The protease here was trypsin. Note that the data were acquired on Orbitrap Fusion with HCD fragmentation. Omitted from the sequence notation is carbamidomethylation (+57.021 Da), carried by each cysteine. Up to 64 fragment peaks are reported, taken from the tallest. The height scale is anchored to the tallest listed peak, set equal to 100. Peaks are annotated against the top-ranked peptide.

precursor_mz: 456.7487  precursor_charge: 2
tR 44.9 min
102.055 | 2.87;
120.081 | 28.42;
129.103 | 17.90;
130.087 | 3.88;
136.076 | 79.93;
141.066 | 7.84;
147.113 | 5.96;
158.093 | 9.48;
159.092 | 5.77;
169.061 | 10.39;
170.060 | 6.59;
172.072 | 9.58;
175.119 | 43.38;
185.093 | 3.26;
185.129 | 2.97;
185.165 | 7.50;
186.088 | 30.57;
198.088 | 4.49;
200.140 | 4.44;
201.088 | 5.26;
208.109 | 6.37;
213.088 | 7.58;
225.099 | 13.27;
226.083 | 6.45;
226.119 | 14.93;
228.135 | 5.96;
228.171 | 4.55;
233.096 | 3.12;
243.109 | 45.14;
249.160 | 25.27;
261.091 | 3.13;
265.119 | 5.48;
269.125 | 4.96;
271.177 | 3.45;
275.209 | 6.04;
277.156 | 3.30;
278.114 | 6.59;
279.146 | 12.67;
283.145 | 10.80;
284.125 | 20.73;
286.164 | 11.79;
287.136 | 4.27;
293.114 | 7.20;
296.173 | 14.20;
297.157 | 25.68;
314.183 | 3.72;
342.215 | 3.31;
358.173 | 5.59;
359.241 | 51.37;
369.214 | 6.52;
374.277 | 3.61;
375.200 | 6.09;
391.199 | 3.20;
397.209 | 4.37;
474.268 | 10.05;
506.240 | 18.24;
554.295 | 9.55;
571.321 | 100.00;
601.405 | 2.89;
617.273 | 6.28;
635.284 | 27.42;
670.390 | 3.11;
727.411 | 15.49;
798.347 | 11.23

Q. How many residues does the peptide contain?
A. The peptide is 9 residues long.

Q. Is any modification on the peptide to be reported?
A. Negative.

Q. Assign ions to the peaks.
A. 175.12: y1, 359.24: y3, 474.27: y4, 571.32: y5, 286.16: y5^2, 670.39: y6, 727.41: y7, 186.09: b2, 243.11: b3, 271.18: y2-NH3, 342.22: y3-NH3, 554.30: y5-NH3, 277.16: y5-H2O^2, 169.06: b2-NH3, 225.10: b3-H2O, 226.08: b3-NH3, 158.09: a2, 172.07: int NG, 185.09: int PD-CO, 185.13: int AI, 213.09: int PD, 284.13: int PDA, 397.21: int PDAI

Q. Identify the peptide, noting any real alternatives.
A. ANGVPDAIR
Match probability: 99%
Further peaks fit a co-eluting peptide: LYEMAER [z=2] - 375.20: y3, 506.24: y4, 635.28: y5, 798.35: y6